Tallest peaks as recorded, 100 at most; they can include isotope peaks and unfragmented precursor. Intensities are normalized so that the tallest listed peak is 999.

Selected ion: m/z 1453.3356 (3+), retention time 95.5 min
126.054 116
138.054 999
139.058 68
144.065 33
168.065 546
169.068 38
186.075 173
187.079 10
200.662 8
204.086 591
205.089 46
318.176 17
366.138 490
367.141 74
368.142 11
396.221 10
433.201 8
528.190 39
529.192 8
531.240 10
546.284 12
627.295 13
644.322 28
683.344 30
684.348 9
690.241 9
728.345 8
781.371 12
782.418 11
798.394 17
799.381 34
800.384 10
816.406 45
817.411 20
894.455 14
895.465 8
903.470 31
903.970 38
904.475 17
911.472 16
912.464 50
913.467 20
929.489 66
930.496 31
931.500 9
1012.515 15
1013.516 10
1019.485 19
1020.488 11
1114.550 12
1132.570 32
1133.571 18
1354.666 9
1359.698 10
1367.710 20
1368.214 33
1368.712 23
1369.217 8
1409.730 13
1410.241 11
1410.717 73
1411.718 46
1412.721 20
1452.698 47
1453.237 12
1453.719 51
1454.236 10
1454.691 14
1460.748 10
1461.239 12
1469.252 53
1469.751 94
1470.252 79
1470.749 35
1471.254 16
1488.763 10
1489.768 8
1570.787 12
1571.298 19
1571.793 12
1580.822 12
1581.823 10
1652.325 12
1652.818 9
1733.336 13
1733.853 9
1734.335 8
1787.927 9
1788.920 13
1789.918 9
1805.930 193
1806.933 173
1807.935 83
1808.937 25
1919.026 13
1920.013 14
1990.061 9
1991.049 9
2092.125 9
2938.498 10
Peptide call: ISDTN(+1622.58)ITAIPQGLPTSLTEVHLDGNK via the M+1 peak, good
PTMs: an N-glycan of composition HexNAc4Hex5 on N5; Formula: C180H298N36O87; Intensity explained: 88%; Source protein: Decorin (Dcn, P28654); Protein's organism: Mus musculus; Precursor neutral mass: 4356.985 Da (M+1 peak); Stretches of unproven order: I1-N5, T7-A8, P10-Q11, G12-L13, P14-E19, L22-D23, G24-K26
Peak identities: 138.054 -> ox HexNAc fragment | 139.058 -> ox HexNAc fragment isotope | 144.065 -> ox HexNAc fragment | 168.065 -> ox HexNAc-2H2O | 169.068 -> ox HexNAc-2H2O isotope | 186.075 -> ox HexNAc-H2O | 187.079 -> ox HexNAc-H2O isotope | 204.086 -> ox HexNAc | 205.089 -> ox HexNAc isotope | 318.176 -> y3 | 366.138 -> ox HexHexNAc | 367.141 -> ox HexHexNAc isotope | 368.142 -> ox HexHexNAc 2nd isotope | 396.221 -> internal IPQG | 528.190 -> ox Hex2HexNAc | 529.192 -> ox Hex2HexNAc isotope | 531.240 -> b5 | 546.284 -> y5 | 627.295 -> b6-NH3 | 644.322 -> b6 | 683.344 -> y6 | 684.348 -> y6 isotope | 782.418 -> y7 | 798.394 -> b8-H2O | 799.381 -> b8-NH3 | 800.384 -> b8-NH3 isotope | 816.406 -> b8 | 817.411 -> b8 isotope | 903.470 -> y17++ | 903.970 -> y17++ isotope | 904.475 -> y17++ 2nd isotope | 912.464 -> b9-NH3 | 913.467 -> b9-NH3 isotope | 929.489 -> b9 | 930.496 -> b9 isotope | 931.500 -> b9 2nd isotope | 1367.710 -> Y0++ | 1368.214 -> Y0++ isotope | 1368.712 -> Y0++ 2nd isotope | 1369.217 -> Y0++ 3rd isotope | 1410.717 -> y13 | 1411.718 -> y13 isotope | 1412.721 -> y13 2nd isotope | 1469.252 -> Y1++ | 1469.751 -> Y1++ isotope | 1470.252 -> Y1++ 2nd isotope | 1470.749 -> Y1++ 3rd isotope | 1570.787 -> Y2++ | 1571.298 -> Y2++ isotope | 1571.793 -> Y2++ 2nd isotope | 1580.822 -> y15 | 1581.823 -> y15 isotope | 1788.920 -> y17-NH3 | 1789.918 -> y17-NH3 isotope | 1805.930 -> y17 | 1806.933 -> y17 isotope | 1807.935 -> y17 2nd isotope | 1808.937 -> y17 3rd isotope | 1919.026 -> y18 | 1920.013 -> y18 isotope

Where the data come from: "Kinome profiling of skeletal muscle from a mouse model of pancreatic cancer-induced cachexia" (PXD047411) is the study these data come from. The sample originates from Mus musculus. Sample conditions: strain: C57BL/6J; material: quadriceps muscle; extract: multiplexed kinase inhibitor bead enrichment. Cleavage enzyme: trypsin. The measurements used Q Exactive HF as the mass spectrometer and HCD for fragmentation.